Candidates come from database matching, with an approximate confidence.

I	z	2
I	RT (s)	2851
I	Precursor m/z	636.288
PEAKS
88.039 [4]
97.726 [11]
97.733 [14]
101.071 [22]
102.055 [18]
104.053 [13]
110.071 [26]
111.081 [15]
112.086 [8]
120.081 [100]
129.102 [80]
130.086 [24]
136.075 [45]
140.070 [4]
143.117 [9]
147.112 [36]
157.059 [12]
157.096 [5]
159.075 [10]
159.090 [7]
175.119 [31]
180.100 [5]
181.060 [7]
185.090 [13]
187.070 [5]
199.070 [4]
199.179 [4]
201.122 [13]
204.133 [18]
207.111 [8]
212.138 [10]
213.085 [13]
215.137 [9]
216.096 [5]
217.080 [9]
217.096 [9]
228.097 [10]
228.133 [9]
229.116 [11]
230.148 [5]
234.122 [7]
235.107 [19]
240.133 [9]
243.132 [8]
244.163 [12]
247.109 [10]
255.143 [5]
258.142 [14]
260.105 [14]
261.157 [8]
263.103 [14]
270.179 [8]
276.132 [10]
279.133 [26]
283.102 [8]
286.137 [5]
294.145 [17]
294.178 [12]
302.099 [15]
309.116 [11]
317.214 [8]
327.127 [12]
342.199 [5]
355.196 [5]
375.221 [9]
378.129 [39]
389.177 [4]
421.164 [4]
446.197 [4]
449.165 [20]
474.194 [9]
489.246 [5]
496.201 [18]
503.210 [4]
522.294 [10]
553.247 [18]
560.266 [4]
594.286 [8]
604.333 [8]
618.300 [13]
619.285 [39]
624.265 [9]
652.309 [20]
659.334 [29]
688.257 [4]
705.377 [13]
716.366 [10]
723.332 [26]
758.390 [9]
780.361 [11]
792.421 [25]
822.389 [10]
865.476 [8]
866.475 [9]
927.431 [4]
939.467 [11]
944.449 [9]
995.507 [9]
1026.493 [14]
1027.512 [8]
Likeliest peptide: ETNFQVMQM[+15.9949]K - moderate, 80%; ETNFQVM[+15.9949]QMK - very weak, 10%
These differ only in where the modification sits.
Organism: Mus musculus | Measured neutral mass: 1270.561 Da
Labelled peaks under the best match: immonium Q 101.07, a(1) 102.06, immonium M 104.05, immonium F 120.08, y(1)-H2O 129.10, y(1)-NH3 130.09, y(1) 147.11, b(2)-H2O 213.09, y(2)-CH4SO 230.15, y(2)-H2O 276.13, y(2) 294.15, b(3)-H2O 327.13, b(4)-H2O 474.19, y(4)-CH4SO 489.25, y(4) 553.25, y(5) 652.31, y(6)-CH4SO 716.37, y(6) 780.36, y(7) 927.43

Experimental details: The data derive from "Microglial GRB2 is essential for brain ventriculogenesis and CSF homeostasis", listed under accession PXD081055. Organism of origin: Mus musculus. Recorded for this sample: material: whole brain; genotype: microglia-specific Grb2 knockout (Cx3cr1-Cre Grb2 fl/fl); health: hydrocephalus. The protease here was trypsin. Fragmentation by HCD; spectra measured on Q Exactive Plus.